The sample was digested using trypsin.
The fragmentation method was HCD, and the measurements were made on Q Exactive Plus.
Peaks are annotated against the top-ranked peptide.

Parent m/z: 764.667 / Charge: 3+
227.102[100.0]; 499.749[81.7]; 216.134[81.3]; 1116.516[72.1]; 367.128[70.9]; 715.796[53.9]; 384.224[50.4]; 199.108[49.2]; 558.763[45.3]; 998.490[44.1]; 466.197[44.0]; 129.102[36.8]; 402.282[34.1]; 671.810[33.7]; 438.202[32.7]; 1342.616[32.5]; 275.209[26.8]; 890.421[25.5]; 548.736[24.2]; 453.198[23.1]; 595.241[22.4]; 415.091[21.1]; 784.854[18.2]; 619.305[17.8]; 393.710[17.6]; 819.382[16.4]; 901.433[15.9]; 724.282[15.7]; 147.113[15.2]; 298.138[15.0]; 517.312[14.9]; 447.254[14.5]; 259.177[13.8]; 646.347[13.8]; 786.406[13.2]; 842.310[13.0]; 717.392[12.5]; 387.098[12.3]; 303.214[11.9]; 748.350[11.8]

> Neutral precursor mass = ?
2290.979 Da, i.e. (m/z − 1.00728) × 3.

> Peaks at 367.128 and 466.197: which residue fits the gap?
The step is 99.069; valine (V) has residue mass 99.068 and matches it.

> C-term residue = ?
Lysine, i.e. K.

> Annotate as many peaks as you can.
147.113: y1
275.209: y2
447.254: y4
619.305: y6
748.350: y7
819.382: y8
890.421: y9
1116.516: y11
558.763: y11^2+
1342.616: y13
671.810: y13^2+
784.854: y15^2+
216.134: b2
367.128: b3
466.197: b4
595.241: b5
724.282: b6
129.102: y1-H2O
199.108: b2-NH3
438.202: a4
227.102: EP internal
298.138: PEA internal
453.198: EPEP internal

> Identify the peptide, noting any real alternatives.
{"KSC[+47.9847]VEEPEPEPEAAEGDGDKK": "probable"}

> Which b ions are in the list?
b2, b3, b4, b5 and b6.